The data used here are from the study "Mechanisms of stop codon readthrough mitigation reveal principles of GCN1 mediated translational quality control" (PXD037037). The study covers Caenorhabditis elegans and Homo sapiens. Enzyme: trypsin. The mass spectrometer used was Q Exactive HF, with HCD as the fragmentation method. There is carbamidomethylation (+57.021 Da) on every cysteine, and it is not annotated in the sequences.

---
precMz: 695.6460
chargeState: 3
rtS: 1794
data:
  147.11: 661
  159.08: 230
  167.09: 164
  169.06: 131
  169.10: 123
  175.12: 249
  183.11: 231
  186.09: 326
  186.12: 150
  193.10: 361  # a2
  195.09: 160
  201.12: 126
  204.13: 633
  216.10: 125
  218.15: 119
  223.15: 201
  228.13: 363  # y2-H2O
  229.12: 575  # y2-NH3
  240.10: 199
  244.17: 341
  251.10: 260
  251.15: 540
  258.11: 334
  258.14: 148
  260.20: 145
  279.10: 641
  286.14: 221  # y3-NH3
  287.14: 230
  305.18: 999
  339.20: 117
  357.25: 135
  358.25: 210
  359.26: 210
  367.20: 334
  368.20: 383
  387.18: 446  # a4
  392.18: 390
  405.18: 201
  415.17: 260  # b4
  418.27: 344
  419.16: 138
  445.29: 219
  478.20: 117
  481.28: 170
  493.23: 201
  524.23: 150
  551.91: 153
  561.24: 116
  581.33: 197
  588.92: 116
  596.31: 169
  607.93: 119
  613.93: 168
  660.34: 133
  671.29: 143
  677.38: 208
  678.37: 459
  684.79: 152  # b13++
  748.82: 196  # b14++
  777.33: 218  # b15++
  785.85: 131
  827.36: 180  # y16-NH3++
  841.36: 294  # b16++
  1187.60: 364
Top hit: GYGHGGTESHTFHQGQTGQV (highly likely)
Molecular formula: C88H125N29O31
Theoretical neutral mass: 2083.9096 Da
Error: +3.1 ppm
Share of listed intensity explained: 20%
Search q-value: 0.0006
From protein: Cysteine-rich protein 1 (exc-9, Q19641)
Position in protein: 66-85
Residues whose order the peaks leave open: G1-H4, G5-H13, T17-V20